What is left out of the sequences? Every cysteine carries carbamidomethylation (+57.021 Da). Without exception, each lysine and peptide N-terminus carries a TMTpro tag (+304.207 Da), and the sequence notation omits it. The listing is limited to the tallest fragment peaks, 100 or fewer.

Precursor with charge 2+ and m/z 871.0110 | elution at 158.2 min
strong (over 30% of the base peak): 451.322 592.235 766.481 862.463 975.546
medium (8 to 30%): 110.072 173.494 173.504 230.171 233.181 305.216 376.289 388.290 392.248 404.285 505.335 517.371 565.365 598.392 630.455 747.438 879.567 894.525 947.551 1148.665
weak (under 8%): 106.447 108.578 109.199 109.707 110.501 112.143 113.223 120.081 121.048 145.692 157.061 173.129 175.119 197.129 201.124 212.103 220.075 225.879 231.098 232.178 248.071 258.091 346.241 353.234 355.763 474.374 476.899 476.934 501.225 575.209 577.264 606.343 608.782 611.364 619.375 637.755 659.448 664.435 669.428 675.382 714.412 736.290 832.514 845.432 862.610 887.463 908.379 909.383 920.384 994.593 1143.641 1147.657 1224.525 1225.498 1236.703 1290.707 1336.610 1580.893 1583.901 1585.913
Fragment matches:
| m/z | ion |
|---|---|
| 451.322 | y1 |
| 598.392 | y2 |
| 669.428 | y3 |
| 766.481 | y4 |
| 879.567 | y5 |
| 994.593 | y6 |
| 1236.703 | y8 |
| 392.248 | b1 |
| 505.335 | b2 |
| 619.375 | b3 |
| 747.438 | b4 |
| 862.463 | b5 |
| 975.546 | b6 |
| 1143.641 | b8 |
| 1290.707 | b9 |
| 845.432 | b5-NH3 |
| 947.551 | a6 |
| 120.081 | immonium F |
| 305.216 | intact tag |
Best candidate: SLNQDIPAFK [confident]
Elemental formula: C67[13C]14H131N15[15N]4O22; Monoisotopic mass: 1740.0067 Da; Precursor mass error: +0.4 ppm; Matched intensity: 47%; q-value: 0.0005; Precursor neutral mass: 1740.007 Da; Residues the ladder does not order: none

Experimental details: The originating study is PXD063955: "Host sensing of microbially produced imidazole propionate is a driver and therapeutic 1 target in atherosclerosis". In terms of species, the sample is from Mus musculus. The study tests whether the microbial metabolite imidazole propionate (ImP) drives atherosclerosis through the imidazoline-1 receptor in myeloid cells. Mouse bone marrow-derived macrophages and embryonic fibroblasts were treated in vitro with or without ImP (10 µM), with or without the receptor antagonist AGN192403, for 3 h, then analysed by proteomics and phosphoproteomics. Peptides were generated by digestion with trypsin. How were the spectra acquired? On Orbitrap Fusion, using HCD.